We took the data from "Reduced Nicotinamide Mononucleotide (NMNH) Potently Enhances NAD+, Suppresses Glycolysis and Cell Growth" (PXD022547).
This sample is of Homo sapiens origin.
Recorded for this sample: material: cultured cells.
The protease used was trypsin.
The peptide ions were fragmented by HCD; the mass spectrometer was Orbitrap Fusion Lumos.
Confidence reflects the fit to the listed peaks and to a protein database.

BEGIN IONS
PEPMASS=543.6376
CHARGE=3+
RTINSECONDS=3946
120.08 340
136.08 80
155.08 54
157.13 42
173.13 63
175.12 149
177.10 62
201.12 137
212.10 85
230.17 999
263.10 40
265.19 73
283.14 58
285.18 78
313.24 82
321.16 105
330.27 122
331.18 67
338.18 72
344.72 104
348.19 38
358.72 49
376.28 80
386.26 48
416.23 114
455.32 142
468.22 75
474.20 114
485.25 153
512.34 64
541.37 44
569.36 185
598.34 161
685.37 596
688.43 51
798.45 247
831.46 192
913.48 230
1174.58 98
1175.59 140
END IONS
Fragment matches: 120.08 = F immonium, 136.08 = Y immonium, 155.08 = int. PG, 173.13 = int. IS-CO, 175.12 = y1, 201.12 = int. IS, 212.10 = int. PGG, 230.17 = whole tag, 263.10 = int. FD, 285.18 = b4^2+, 321.16 = y2-NH3, 330.27 = a1, 338.18 = y2, 348.19 = int. SLF, 358.72 = b5^2+, 416.23 = b6^2+, 455.32 = b2, 468.22 = y3-NH3, 474.20 = int. PGGFD, 485.25 = y3, 512.34 = b3, 541.37 = a4, 569.36 = b4, 598.34 = y4, 685.37 = y5, 798.45 = y6, 831.46 = b6, 913.48 = y7, 1174.58 = y10, 1175.59 = y10 isotope
Suggested sequence: K[TMT6plex]PGGFDISLFYR [very high, 98%]
Modified residues: a TMT 6/10/11-plex tag on K1
Formula: C75[13C]4H118N17[15N]O19
Monoisotopic mass: 1627.8925 Da
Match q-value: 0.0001
Protein: X-ray repair cross-complementing protein 6 (XRCC6, P12956)
Residues: 207-218
Species: Homo sapiens
Stretches of unproven order: K1-P2